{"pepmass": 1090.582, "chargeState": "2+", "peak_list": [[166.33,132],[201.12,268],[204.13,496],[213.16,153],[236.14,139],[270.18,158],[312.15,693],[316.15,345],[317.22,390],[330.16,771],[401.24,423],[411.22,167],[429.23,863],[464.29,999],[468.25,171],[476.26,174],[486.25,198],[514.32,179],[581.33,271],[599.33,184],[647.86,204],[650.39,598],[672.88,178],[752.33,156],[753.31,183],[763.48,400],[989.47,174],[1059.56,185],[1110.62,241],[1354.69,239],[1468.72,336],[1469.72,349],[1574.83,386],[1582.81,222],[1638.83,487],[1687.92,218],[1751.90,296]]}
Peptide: LSEVLGLNDETM[Oxidation]VLSVFIGK
Assignment confidence: 0.99
Could also be: none
Modified residues: oxidation on M12
Elemental formula: C97H162N22O32S
Protein's organism: Homo sapiens
Observed mass: 2179.149 Da
Order not shown by the fragments: L1-S2, D9-E10, T11-V13, S15-V16, G19-K20
Fragment annotation:
* 204.13 = y2
* 317.22 = y3
* 464.29 = y4
* 650.39 = y6
* 763.48 = y7
* 1110.62 = y10
* 1354.69 = y12
* 1468.72 = y13
* 1638.83 = y15
* 1751.90 = y16
* 201.12 = b2
* 330.16 = b3
* 429.23 = b4
* 599.33 = b6
* 1574.83 = y15-CH4SO
* 1687.92 = y16-CH4SO
* 312.15 = b3-H2O
* 411.22 = b4-H2O
* 581.33 = b6-H2O
* 401.24 = a4
* 213.16 = internal VL
* 270.18 = internal VLG
* 316.15 = internal SEV
* 1469.72 = y13 iso1

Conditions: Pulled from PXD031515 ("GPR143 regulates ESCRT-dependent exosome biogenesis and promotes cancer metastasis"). The sample was obtained from Homo sapiens. Data were collected on Q Exactive.